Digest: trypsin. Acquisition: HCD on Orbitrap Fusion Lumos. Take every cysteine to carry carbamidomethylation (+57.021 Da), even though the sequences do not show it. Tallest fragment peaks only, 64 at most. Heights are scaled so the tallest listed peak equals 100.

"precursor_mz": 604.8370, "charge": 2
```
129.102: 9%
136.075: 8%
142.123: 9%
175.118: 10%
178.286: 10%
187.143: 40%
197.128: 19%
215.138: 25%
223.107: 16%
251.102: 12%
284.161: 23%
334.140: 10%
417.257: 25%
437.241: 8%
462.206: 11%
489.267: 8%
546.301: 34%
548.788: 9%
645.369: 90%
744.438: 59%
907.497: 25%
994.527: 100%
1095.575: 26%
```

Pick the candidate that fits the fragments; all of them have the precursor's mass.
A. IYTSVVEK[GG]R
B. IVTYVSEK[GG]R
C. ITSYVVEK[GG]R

Result: C, ITSYVVEK[GG]R. Compare the matched b and y ions: 6 for A, 4 for B and 9 for C.

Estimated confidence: very strong, 99%
Annotated peaks: {"175.118": "y(1) +R", "417.257": "y(2) +K[GG]", "546.301": "y(3) +E", "645.369": "y(4) +V", "744.438": "y(5) +V", "907.497": "y(6) +Y", "994.527": "y(7) +S", "1095.575": "y(8) +T", "215.138": "b(2) +IT", "197.128": "b(2)-H2O", "284.161": "b(3)-H2O", "187.143": "a(2)", "223.107": "SY-CO internal", "251.102": "SY internal", "136.075": "Imm-Y"}